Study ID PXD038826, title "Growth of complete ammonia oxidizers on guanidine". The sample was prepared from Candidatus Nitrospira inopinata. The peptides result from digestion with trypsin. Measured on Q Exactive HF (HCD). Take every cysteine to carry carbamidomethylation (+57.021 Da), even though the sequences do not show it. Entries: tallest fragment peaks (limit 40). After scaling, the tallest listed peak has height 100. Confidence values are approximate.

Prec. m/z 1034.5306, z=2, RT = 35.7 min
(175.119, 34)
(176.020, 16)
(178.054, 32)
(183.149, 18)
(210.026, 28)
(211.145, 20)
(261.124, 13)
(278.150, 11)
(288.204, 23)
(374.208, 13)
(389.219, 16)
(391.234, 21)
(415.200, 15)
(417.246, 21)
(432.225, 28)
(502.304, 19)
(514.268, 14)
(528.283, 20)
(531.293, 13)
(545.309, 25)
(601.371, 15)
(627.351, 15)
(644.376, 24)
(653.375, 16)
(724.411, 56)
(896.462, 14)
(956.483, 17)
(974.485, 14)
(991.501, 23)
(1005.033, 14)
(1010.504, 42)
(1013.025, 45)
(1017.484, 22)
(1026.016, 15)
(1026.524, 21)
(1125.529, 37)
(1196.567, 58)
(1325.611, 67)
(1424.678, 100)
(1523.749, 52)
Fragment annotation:
* 175.119 = y1 +R
* 288.204 = y2 +L
* 417.246 = y3 +E
* 653.375 = y5 +HV
* 724.411 = y6 +A
* 896.462 = y8 +GD
* 1010.504 = y9 +N
* 1125.529 = y10 +D
* 1196.567 = y11 +A
* 1325.611 = y12 +E
* 1424.678 = y13 +V
* 1523.749 = y14 +V
* 211.145 = b2 +LP
* 374.208 = b3 +Y
* 545.309 = b4 +K(+43.01)
* 644.376 = b5 +V
* 528.283 = b4-NH3
* 627.351 = b5-NH3
* 183.149 = a2
* 1026.016 = precursor-NH3^2
* 261.124 = internal PY
* 432.225 = internal PYK(+43.01)
* 531.293 = internal PYK(+43.01)V
* 1026.524 = precursor-NH3^2 13C
Candidate: LPYK(+43.01)VVEADNGDAHVELR (confidence 90%)
Modified residues: carbamylation on K4
Molecular formula: C90H142N26O30
Mass error: +3.9 ppm
Explained intensity: 70%
Bonds covered: 14 of 17
Order not fixed by the main ion series: L1-P2, G11-D12, H14-V15